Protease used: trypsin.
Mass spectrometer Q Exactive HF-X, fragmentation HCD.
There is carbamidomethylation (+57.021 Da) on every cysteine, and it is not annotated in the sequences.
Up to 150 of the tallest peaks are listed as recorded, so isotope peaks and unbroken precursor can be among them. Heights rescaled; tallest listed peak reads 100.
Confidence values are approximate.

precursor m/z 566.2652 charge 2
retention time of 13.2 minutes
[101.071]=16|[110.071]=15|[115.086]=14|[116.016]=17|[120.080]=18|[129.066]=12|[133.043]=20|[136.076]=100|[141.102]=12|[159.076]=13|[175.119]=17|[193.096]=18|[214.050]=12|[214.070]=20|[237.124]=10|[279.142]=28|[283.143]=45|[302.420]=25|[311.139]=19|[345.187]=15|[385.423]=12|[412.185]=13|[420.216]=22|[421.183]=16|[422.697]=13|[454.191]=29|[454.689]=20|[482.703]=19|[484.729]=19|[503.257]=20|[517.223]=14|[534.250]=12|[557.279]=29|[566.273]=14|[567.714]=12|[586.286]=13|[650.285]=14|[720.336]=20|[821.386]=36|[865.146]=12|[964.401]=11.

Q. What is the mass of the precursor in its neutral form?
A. 1130.516 Da = 2 × (m/z − 1.00728).

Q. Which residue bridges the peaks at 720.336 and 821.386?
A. Between the peaks lies a gap of 101.050, matching threonine (T), for which the residue mass is 101.048.

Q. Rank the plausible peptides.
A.
1. YFTYHASSR: confident

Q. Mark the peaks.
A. 175.119 (y1), 420.216 (y4), 557.279 (y5), 279.142 (y5++), 720.336 (y6), 821.386 (y7), 484.729 (y8++), 311.139 (b2), 412.185 (b3), 283.143 (a2), 159.076 (AS internal), 110.071 (imm(H)), 120.080 (imm(F)), 136.076 (imm(Y))

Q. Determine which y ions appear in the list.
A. y1, y4, y5, y6, y7 and y8.

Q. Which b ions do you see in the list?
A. b2 and b3.